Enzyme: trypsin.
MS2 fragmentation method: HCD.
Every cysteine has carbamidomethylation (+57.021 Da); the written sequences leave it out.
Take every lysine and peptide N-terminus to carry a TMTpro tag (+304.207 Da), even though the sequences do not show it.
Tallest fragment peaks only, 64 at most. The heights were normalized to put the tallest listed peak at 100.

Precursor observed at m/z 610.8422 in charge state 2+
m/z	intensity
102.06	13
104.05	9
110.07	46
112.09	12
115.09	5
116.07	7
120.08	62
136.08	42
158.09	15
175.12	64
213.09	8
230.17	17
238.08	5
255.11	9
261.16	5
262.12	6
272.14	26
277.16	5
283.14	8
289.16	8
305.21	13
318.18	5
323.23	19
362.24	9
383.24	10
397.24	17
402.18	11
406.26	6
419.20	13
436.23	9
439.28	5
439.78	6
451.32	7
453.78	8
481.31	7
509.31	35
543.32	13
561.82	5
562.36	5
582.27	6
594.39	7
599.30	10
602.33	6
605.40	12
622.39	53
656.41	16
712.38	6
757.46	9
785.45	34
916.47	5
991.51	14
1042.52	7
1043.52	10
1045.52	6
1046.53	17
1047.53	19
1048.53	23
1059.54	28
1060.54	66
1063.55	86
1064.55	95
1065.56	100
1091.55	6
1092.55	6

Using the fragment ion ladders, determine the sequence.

Charge 2+ and m/z 610.8422 put the neutral mass of the precursor at 1219.670 Da.

In the y series, reading runs from the C-terminus and begins at water plus a proton (19.018):
y1 175.12: +156.10 = R
y2 289.16: +114.04 = N
y3 436.23: +147.07 = F
y4 599.30: +163.07 = Y
y5 712.38: +113.08 = L/I
From the end of the y ladder to the whole peptide (MH+): 508.30 = a gap that fits F + G, after taking off the terminal +304.21 (order open)

Reading the b ions from the N-terminus, with a proton (1.007) as the start:
b1 362.24: +361.23 = G with the terminal +304.21
b2 509.31: +147.07 = F
b3 622.39: +113.08 = L/I
b4 785.45: +163.06 = Y
From the last b ion up to MH+ less water: 417.22 = an unassigned stretch

The peptide GFLYFNR is the match, with a theoretical mass of 1219.667 Da. The steps do not tell L from I, so the letters chosen there are not shown by the ladders.

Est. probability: 0.99
Labelled peaks:
175.12 y1
120.08 F immonium
622.39 b3
136.08 Y immonium
509.31 b2
785.45 b4
272.14 y2-17
158.09 y1-17
305.21 intact tag
419.20 y3-17
112.09 R-17 immonium
599.30 y4
436.23 y3
362.24 b1
757.46 a4
289.16 y2
594.39 a3
481.31 a2
712.38 y5
582.27 y4-17
602.33 prec-17^2+